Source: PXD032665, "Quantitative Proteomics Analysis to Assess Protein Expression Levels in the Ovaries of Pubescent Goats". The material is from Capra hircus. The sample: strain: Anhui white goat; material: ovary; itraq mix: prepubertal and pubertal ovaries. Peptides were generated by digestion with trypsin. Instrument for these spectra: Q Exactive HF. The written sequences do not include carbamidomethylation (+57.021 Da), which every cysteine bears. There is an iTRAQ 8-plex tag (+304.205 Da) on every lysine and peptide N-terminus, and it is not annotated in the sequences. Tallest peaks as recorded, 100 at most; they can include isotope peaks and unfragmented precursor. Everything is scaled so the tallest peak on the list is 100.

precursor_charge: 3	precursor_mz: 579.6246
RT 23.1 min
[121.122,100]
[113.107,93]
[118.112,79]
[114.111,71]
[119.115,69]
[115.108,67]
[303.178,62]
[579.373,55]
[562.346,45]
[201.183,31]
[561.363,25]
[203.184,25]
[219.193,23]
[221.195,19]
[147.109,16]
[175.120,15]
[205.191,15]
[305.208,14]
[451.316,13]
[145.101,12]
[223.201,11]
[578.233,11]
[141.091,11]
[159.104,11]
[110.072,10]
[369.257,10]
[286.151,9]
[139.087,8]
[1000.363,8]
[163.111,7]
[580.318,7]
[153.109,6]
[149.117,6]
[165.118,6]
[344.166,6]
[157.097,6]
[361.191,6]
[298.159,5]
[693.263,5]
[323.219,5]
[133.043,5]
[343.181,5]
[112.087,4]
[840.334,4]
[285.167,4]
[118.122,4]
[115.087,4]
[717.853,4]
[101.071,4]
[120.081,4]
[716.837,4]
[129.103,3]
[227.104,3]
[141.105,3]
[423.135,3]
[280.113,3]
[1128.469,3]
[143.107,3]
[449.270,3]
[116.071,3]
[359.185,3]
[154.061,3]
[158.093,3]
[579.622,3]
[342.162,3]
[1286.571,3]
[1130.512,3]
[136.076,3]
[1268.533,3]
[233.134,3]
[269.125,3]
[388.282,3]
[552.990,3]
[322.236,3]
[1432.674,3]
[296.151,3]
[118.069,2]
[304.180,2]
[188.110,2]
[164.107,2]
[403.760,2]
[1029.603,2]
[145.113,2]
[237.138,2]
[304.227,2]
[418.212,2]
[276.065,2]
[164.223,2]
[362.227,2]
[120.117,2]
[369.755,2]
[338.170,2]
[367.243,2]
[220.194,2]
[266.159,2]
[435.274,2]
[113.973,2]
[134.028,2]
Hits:
- KCFDCDQR	very strong
Explained intensity: 54%; Bond coverage: 5 of 7; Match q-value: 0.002; Protein match: Arf-GAP domain and FG repeat-containing protein 1 (AGFG1, A0A452G3Q7); Observed mass: 1735.852 Da; Stretches of unproven order: D4-D6
Fragment ions: 121.122 tag reporter, 113.107 tag reporter, 118.112 tag reporter, 114.111 tag reporter, 119.115 tag reporter, 115.108 tag reporter, 303.178 y2, 175.120 y1, 369.257 b1 2+, 286.151 y2-NH3, 1000.363 y7, 693.263 y5, 133.043 immonium C(cam), 112.087 immonium R-NH3, 840.334 y6, 285.167 y2-H2O, 118.122 tag reporter, 717.853 b6 2+, 101.071 immonium Q, 423.135 internal CFD, 158.093 y1-NH3, 304.180 y2 isotope, 120.117 tag reporter, 369.755 b1 2+ isotope